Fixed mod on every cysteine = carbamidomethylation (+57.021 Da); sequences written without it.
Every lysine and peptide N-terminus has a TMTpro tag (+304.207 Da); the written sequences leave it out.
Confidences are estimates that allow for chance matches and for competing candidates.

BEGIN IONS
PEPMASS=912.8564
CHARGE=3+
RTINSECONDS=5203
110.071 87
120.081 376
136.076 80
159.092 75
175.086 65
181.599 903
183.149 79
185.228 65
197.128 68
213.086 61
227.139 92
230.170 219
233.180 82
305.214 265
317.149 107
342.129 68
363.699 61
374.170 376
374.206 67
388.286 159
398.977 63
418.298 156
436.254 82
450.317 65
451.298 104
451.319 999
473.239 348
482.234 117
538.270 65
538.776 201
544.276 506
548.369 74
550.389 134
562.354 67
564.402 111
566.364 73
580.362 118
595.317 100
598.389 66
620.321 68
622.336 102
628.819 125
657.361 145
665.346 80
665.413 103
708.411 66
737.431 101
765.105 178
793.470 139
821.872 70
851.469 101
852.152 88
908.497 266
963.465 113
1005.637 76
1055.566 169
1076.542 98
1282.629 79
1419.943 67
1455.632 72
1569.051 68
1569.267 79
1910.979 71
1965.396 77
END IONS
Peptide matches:
  DTTPDELLSAVLTAVLQDVK 90%
Calculated mass: 2735.5454 Da
Matched intensity: 24%
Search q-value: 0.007
Protein: 3-ketoacyl-CoA thiolase B, peroxisomal (Acaa1b, Q8VCH0)
Neutral mass: 2735.547 Da
Residues whose order the peaks leave open: D1-T3, P4-E6, L8-A14, V15-L16
Peak labels:
451.319,y1
305.214,cleaved tag
793.470,y4
550.389,y2
580.362,y8-H2O^2
963.465,b6
665.413,y3
622.336,b3
1076.542,b7
1005.637,y6
342.129,internal PDE

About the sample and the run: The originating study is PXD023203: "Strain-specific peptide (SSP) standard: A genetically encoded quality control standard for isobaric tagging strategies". Sample organism: Mus musculus. The sample: material: liver; mixed channels: liver from 8 mouse strains (129S1/SvImJ, A/J, C57BL/6J, CAST/EiJ, NOD/ShiLtJ, NZO/HlLtJ, PWK/PhJ, WSB/EiJ). The protease here was trypsin. Fragmentation: HCD; instrument: Orbitrap Eclipse.